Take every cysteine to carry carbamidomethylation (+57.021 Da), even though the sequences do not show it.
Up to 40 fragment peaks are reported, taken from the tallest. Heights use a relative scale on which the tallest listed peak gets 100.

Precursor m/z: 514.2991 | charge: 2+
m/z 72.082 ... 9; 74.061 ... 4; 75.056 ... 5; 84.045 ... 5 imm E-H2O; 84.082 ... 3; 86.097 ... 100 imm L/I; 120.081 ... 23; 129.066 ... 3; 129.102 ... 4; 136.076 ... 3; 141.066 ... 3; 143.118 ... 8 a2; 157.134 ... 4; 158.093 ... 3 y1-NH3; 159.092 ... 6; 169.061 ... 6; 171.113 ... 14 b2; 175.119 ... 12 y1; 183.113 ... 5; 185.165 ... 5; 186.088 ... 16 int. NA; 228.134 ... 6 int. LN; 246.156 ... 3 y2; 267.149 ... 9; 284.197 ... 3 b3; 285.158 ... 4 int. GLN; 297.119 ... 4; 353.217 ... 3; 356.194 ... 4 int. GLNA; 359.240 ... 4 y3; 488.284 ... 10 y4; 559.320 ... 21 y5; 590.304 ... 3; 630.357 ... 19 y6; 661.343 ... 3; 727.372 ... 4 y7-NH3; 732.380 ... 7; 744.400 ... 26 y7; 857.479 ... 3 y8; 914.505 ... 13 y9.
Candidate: LGLNAAELAR
Match confidence: almost certain
Modified residues: none
Matched intensity: 71%
Bonds covered: 9 of 9
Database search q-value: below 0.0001
Neutral mass: 1026.584 Da

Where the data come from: The sample originates from Paracoccus denitrificans PD1222. Experimental condition: strain: PD1222; material: cells; time: mid-exponential phase; extract: SDS lysate, tryptic peptides (SP3). The digestion used trypsin. Recorded on Q Exactive.